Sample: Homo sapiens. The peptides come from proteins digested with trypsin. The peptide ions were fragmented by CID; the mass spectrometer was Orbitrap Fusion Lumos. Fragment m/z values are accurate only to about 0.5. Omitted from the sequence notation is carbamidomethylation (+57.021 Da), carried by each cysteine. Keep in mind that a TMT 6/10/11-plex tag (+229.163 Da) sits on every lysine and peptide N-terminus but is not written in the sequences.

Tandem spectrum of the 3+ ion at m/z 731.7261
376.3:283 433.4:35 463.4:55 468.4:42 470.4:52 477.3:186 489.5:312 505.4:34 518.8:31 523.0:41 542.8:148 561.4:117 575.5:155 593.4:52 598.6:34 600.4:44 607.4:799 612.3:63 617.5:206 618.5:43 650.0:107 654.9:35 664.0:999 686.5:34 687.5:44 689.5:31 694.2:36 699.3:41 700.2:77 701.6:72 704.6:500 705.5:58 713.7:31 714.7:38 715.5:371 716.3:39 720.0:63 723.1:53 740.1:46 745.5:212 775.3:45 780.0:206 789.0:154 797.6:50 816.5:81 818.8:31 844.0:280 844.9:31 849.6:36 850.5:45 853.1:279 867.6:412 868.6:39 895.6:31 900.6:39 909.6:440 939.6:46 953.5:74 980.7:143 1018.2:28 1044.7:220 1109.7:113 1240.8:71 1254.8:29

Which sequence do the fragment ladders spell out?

Neutral mass 2192.156 Da (precursor m/z 731.7261, 3+).

y series, C-terminal residue first, counted from water plus a proton (19.018):
y1 376.3: +357.3 = K(+229.16)
y2 489.5: +113.2 = L/I
y3 617.5: +128.0 = Q
y4 704.6: +87.1 = S
y5 867.6: +163.0 = Y
y6 980.7: +113.1 = L/I
y7 1109.7: +129.0 = E
y8 1240.8: +131.1 = M
Last y -> MH+ (whole peptide): 952.4 = a stretch of undetermined residues

b series, read from the N-terminus, beginning at a proton (1.007):
b? 715.5: +714.5 = perhaps K(+229.16) + Q, after taking off the terminal +229.16 (order unknown)
b? 816.5: +101.0 = T
b? 953.5: +137.0 = H

That gives <gap 714.5>THMELYSQLK; these steps do not settle the rest. Each L may be isoleucine.

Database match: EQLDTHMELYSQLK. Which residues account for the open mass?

714.5 Da is (tmt)-EQLD, whose residues add up to 714.375.
Calculated mass 2192.155 Da; observed 2192.156 Da.

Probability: 99%
Ion assignments: 376.3 is y1 +K; 489.5 is y2 +L; 617.5 is y3 +Q; 704.6 is y4 +S; 867.6 is y5 +Y; 980.7 is y6 +L; 1109.7 is y7 +E; 1240.8 is y8 +M; 689.5 is y9++ +H; 740.1 is y10++ +T; 797.6 is y11++ +D; 715.5 is b4; 816.5 is b5 +T; 953.5 is b6 +H; 477.3 is b6++; 542.8 is b7++ +M; 607.4 is b8++ +E; 664.0 is b9++ +L; 745.5 is b10++ +Y; 853.1 is b12++ +SQ; 909.6 is b13++ +L; 686.5 is y4-H2O; 849.6 is y5-H2O; 850.5 is y5-NH3; 470.4 is b2-NH3; 780.0 is b11-H2O++; 844.0 is b12-H2O++; 618.5 is y3 13C; 705.5 is y4 13C; 716.3 is b4 13C; 868.6 is y5 13C